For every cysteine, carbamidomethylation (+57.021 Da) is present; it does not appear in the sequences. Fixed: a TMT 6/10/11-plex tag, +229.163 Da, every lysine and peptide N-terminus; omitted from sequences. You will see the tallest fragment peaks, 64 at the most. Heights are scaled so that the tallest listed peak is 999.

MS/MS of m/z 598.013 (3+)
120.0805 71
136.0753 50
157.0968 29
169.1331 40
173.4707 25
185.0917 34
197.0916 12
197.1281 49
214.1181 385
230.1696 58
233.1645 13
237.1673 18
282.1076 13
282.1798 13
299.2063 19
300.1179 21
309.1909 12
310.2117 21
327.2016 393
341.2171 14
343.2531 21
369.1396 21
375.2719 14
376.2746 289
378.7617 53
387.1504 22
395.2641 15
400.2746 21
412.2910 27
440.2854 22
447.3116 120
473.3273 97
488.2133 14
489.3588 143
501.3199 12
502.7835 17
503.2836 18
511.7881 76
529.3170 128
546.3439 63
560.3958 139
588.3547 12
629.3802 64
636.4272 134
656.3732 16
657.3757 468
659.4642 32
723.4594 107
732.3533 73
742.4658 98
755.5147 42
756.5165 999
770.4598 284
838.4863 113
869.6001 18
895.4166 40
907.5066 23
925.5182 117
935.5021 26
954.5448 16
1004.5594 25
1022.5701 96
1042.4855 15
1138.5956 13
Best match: LGEQLPSN[Deamidated]SFIK - almost certain, 99%
Molecular formula: C76[13C]8H136N16[15N]2O24 | Theoretical neutral mass: 1791.0184 Da | Intensity explained: 46% | Bond coverage: 11 of 11 | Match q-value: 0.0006 | Protein: Phosphomannomutase (CTHT_0053830, G0SBJ8) | Location: 90-101 | Organism: Chaetomium thermophilum | Residues the ladder does not order: none
Fragment annotation:
immonium F 120.0805
internal PS-CO 157.0968
internal PS 185.0917
cleaved tag 230.1696
internal PSN[Deamidated]-H2O 282.1076
internal PSN[Deamidated] 300.1179
b1 343.2531
y1 376.2746
internal PSN[Deamidated]S 387.1504
b2 400.2746
y2 489.3588
a3 501.3199
y7-H2O^2+ 502.7835
y7-H2O^2+ iso1 503.2836
y7^2+ 511.7881
b3 529.3170
a4 629.3802
y3 636.4272
b4 657.3757
y4 723.4594
a5 742.4658
b5 770.4598
y5 838.4863
y6-H2O 907.5066
y6 925.5182
b7 954.5448
y7-H2O 1004.5594
y7 1022.5701
b9-H2O 1138.5956

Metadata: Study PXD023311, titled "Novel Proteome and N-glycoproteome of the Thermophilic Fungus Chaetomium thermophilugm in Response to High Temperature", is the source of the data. Sample source (organism): Thermochaetoides thermophila. Experimental condition: strain: CGMCC 3.17990; material: mycelium; medium: CCM medium; time: 3 days growth; temperature: 30, 50 and 55 °C mixed in one TMT set; fraction: 3. Digestion protease: trypsin. Mass spectrometer Q Exactive Plus, fragmentation HCD.